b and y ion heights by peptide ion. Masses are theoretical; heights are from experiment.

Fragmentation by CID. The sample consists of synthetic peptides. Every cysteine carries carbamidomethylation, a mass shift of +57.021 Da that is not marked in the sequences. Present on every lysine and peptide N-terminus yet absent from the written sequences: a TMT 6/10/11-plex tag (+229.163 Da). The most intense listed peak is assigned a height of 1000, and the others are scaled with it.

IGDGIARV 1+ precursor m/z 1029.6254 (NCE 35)
* 343.254|10 "b1"
* 515.330|1000 "y5"
* 572.324|60 "b4"
* 630.357|20 "y6"
* 685.408|110 "b5"
* 687.378|30 "y7"
* 756.445|50 "b6"
* 912.546|410 "b7"